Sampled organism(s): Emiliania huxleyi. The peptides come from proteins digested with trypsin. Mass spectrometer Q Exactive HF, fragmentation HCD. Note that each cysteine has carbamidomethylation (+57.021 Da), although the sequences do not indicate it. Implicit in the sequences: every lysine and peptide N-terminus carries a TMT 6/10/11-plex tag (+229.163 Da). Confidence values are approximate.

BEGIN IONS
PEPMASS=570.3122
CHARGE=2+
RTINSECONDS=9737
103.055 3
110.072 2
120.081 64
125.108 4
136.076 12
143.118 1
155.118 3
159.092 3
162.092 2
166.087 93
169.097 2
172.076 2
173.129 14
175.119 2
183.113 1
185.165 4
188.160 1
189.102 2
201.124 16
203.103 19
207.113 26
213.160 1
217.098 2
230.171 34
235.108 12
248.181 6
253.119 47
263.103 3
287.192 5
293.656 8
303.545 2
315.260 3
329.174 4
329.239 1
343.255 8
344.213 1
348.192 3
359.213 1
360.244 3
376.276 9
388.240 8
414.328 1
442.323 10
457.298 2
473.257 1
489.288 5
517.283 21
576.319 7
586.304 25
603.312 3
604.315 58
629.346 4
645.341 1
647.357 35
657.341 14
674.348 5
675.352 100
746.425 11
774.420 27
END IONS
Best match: GTESAVLSF (prob. 99%)
Modifications: only the fixed ones; Bond coverage: 8 of 8; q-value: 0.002; Measured neutral mass: 1138.610 Da; Specificity: one end was not made by the enzyme
Assignments:
Imm-F 120.081
y_1 166.087
int(LS-CO) 173.129
int(LS-H2O) 183.113
int(VL-CO) 185.165
int(LS) 201.124
int(VL) 213.160
intact tag 230.171
y_2-H2O 235.108
y_2 253.119
b_1 287.192
y_3-H2O 348.192
a_2 360.244
b_2 388.240
a_3 489.288
b_3 517.283
a_4 576.319
b_4-H2O 586.304
b_4 604.315
a_5 647.357
b_5-H2O 657.341
b_5 675.352
a_6 746.425
b_6 774.420